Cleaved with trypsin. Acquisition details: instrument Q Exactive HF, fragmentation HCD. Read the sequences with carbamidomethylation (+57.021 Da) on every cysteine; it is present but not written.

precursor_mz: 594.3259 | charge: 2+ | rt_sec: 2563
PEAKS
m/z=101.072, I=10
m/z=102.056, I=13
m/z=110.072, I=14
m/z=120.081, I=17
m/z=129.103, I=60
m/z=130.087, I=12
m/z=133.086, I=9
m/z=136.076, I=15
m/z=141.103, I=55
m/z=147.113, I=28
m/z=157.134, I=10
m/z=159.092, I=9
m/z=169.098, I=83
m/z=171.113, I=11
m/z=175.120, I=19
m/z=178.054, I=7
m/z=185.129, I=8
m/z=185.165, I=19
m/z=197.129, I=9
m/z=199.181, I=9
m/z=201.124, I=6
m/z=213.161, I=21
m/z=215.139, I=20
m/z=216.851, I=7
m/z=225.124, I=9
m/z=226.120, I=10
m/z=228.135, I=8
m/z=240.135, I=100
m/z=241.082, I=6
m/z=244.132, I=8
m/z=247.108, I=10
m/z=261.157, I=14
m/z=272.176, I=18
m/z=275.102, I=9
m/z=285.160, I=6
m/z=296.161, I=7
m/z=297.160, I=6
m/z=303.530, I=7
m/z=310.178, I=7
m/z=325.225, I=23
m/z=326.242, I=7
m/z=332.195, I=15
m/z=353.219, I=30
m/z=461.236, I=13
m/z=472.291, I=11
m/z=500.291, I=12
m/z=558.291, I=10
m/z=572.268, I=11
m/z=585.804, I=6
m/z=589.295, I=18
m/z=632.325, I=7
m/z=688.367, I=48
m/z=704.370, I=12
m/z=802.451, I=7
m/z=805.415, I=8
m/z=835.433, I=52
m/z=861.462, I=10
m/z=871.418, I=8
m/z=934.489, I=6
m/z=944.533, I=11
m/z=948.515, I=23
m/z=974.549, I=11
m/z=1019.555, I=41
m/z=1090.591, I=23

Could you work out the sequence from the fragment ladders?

Precursor m/z = 594.3259, charge = 2+, neutral mass = 1186.637 Da.

From the C-terminus, the y series, with water plus one proton (19.018) as its origin:
y1 147.113: +128.095 = K
y2 261.157: +114.044 = N
y3 332.195: +71.038 = A
y4 461.236: +129.041 = E
y5 589.295: +128.059 = Q
y6 688.367: +99.072 = V
y7 835.433: +147.066 = F
y8 948.515: +113.082 = L/I
y9 1019.555: +71.040 = A
y10 1090.591: +71.036 = A
What is left from the last y ion to MH+: 97.05 = P

b series (read from the N-terminus; start 1.007, a proton):
b2 169.098: +168.091 = a gap (could be A + P, in either order)
b3 240.135: +71.037 = A
b4 353.219: +113.084 = L/I
b5 500.291: +147.072 = F

The matched sequence, PAALFVQEANK, has a theoretical mass of 1186.635 Da. Note that the steps do not separate L from I.

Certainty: almost certain, 99%
Peak annotations: y1 = 147.113 | y2 = 261.157 | y3 = 332.195 | y4 = 461.236 | y5 = 589.295 | y6 = 688.367 | y7 = 835.433 | y8 = 948.515 | y9 = 1019.555 | y10 = 1090.591 | b2 = 169.098 | b3 = 240.135 | b4 = 353.219 | b5 = 500.291 | y1-H2O = 129.103 | y1-NH3 = 130.087 | y2-NH3 = 244.132 | y5-NH3 = 572.268 | a2 = 141.103 | a4 = 325.225 | a5 = 472.291 | int AL-CO = 157.134 | int AL = 185.129 | int VQ = 228.135 | imm. Q = 101.072 | imm. E = 102.056 | imm. F = 120.081